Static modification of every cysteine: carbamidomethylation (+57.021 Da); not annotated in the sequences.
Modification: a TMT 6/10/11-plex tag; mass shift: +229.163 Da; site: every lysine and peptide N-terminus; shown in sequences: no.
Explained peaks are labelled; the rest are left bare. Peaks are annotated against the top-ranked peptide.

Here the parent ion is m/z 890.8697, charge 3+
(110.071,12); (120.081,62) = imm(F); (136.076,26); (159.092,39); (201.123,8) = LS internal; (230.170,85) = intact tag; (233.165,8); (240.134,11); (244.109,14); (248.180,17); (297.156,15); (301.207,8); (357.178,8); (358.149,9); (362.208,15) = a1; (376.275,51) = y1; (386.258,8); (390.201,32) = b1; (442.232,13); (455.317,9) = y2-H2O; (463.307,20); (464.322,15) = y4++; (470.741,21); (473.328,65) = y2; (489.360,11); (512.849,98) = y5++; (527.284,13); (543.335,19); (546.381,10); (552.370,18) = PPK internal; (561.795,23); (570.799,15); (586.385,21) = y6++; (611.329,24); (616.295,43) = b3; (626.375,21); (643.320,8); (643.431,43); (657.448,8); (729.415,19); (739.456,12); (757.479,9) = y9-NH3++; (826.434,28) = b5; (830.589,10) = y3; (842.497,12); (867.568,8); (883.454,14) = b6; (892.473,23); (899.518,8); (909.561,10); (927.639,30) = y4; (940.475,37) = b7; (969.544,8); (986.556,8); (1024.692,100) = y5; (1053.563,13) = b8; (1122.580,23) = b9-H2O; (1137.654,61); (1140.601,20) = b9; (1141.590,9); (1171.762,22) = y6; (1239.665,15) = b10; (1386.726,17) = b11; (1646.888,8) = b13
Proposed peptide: CPEPLGGLSVFIFPPKPK (good, 90%)
Mods: only the fixed ones
Backbone bonds with an ion: 15 of 17
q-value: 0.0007
Precursor neutral mass: 2669.587 Da
Residues the ladder does not order: P2-E3, P4-L5

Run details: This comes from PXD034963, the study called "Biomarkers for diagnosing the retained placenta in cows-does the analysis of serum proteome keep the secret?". Sample origin: Bos taurus. The study asked whether the serum proteome of dairy cows reveals biomarkers of retained placenta. Serum collected 12-24 h after calving from 9 cows with retained placenta and 6 with physiologic puerperium was compared by TMT-labelled LC-MS/MS, with each run holding five samples plus a pooled internal standard. Protease: trypsin. Run on Q Exactive.